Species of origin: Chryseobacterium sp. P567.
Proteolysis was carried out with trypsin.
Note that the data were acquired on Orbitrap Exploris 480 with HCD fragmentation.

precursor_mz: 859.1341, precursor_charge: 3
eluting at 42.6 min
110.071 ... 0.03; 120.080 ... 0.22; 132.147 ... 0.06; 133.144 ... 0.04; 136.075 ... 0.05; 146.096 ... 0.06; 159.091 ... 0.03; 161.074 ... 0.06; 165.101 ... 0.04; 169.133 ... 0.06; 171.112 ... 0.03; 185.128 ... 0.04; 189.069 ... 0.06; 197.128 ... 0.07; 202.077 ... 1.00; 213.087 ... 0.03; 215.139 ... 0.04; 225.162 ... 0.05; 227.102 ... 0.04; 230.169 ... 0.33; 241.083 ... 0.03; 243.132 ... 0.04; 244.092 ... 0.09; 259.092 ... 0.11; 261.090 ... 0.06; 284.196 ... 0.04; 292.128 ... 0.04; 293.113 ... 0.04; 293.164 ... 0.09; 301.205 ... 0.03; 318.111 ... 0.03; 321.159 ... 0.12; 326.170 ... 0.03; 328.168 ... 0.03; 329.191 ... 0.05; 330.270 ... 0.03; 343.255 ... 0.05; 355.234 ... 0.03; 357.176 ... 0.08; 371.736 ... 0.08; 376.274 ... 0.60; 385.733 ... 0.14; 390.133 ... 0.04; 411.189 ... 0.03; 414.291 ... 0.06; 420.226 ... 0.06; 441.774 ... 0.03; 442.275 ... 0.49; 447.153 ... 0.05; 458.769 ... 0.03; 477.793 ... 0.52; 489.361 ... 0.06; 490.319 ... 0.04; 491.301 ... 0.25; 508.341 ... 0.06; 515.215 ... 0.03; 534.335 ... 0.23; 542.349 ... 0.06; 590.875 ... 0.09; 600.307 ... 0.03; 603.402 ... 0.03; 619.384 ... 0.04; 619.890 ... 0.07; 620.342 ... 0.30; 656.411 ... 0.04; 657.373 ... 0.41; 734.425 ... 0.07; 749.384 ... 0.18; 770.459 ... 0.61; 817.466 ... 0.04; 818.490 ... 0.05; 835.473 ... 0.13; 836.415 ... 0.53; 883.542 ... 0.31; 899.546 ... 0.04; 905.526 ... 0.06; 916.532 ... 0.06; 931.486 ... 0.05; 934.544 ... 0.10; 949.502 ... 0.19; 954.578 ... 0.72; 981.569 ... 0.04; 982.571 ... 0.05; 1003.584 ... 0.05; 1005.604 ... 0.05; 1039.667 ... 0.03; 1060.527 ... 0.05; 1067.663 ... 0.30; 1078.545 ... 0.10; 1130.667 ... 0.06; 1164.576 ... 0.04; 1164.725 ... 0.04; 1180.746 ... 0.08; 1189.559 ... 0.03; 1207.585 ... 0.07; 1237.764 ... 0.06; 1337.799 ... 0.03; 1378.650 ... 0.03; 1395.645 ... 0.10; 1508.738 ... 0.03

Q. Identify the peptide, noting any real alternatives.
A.
  (tmt)-ALQDIIAILGMEELSEEDK(tmt) [very strong, 99%]

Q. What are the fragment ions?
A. 376.274 y1 | 491.301 y2 | 620.342 y3 | 749.384 y4 | 836.415 y5 | 949.502 y6 | 1078.545 y7 | 1207.585 y8 | 1395.645 y10 | 1508.738 y11 | 301.205 b1 | 414.291 b2 | 542.349 b3 | 657.373 b4 | 770.459 b5 | 883.542 b6 | 954.578 b7 | 1067.663 b8 | 1180.746 b9 | 1237.764 b10 | 931.486 y6-H2O | 1060.527 y7-H2O | 1039.667 a8 | 161.074 int. GM-CO | 171.112 int. LG | 185.128 int. IA | 189.069 int. GM | 215.139 int. EL-CO | 241.083 int. EE-H2O | 243.132 int. EL | 244.092 int. QD | 259.092 int. EE | 261.090 int. ME | 284.196 int. ILG | 318.111 int. GME | 355.234 int. AILG | 357.176 int. LQD | 390.133 int. MEE | 447.153 int. GMEE | 230.169 cleaved tag

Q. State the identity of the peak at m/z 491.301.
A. Peak m/z 491.301 -> y2: the last 2 residues (DK), charge 1+.

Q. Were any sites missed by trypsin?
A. Zero missed sites.

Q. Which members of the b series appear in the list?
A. b1, b2, b3, b4, b5, b6, b7, b8, b9 and b10.